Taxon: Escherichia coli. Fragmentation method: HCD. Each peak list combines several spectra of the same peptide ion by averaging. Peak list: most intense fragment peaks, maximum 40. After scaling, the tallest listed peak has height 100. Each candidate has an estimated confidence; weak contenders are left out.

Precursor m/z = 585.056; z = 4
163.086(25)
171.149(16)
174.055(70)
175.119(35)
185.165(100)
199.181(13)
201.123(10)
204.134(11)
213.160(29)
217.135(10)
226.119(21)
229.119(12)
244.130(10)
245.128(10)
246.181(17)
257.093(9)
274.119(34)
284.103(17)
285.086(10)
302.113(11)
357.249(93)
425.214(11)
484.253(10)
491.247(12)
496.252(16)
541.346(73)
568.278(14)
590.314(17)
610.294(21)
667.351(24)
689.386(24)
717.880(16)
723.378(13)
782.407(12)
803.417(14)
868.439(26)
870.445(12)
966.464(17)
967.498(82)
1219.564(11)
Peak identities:
175.119 → y1+
425.214 → y3+
496.252 → y4+
610.294 → y5+
723.378 → y6+
870.445 → y7+
967.498 → y8+
484.253 → y8++
213.160 → b2+
185.165 → a2+
568.278 → internal PDRQA
667.351 → internal PDRQAV
Possible peptides: {"VLPDRQAVTM[+15.9949]DKPFLNAYSR": 0.90}
PTMs: oxidation on M10; Chemical formula: C103H165N29O31S; Calculated mass: 2336.1947 Da; Cleavages seen: 8 of 19; Source protein: Malate synthase A (aceB, P08997); Order not fixed by the main ion series: V1-L2, P3-K12, Y18-S19